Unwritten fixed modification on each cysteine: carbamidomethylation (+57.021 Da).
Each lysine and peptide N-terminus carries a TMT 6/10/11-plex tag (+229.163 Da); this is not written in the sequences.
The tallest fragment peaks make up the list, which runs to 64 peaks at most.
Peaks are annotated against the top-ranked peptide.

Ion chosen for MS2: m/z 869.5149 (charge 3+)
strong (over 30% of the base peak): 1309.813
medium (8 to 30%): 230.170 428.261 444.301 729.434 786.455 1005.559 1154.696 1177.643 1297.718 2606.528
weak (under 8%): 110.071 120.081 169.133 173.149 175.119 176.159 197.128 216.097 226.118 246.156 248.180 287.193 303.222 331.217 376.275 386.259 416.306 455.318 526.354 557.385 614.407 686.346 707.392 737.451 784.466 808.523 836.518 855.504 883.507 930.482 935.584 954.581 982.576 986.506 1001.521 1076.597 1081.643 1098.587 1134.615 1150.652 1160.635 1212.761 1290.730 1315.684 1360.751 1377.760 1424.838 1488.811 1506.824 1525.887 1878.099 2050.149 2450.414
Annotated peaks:
| m/z | ion |
|---|---|
| 169.133 | int(PV-CO) |
| 175.119 | y1 |
| 197.128 | int(PV) |
| 230.170 | cleaved tag |
| 287.193 | y5^2+ |
| 303.222 | a1 |
| 331.217 | b1 |
| 416.306 | a2 |
| 444.301 | b2 |
| 455.318 | int(PK) |
| 526.354 | int(PKA) |
| 557.385 | b3 |
| 614.407 | b4 |
| 729.434 | b5 |
| 737.451 | int(PKAPN) |
| 784.466 | y7 |
| 786.455 | b6 |
| 836.518 | int(PKAPNV) |
| 855.504 | y8 |
| 883.507 | b7 |
| 954.581 | a8 |
| 982.576 | b8 |
| 1081.643 | b9 |
| 1212.761 | y9 |
| 1297.718 | b11 |
| 1309.813 | y10 |
| 1424.838 | y11 |
| 1525.887 | y12 |
| 1878.099 | y16 |
| 2050.149 | y18 |
| 2606.528 | precursor |
Likeliest peptide: TLLGDGPVVTDPKAPNVVVTR
P(correct): 0.99
Runners-up: n/a
Molecular formula: C111[13C]8H202N28[15N]2O34
Monoisotopic mass: 2605.5209 Da
Share of listed intensity explained: 68%
Bond coverage: 16 of 20
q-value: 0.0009
Taxon: Homo sapiens
Measured neutral mass: 2605.523 Da
Order taken from the database: P15-N16, V17-T20

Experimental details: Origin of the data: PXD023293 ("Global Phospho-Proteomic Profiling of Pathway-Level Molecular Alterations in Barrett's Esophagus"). Sample source (organism): Homo sapiens. The sample: material: esophageal biopsy; multiplexed: Barrett's esophagus, paired adjacent normal and non-Barrett's control biopsies. Protease for the digest: trypsin. MS/MS acquired on Q Exactive HF-X. Where isotope peaks gave a fragment's charge, it was converted to its singly charged m/z.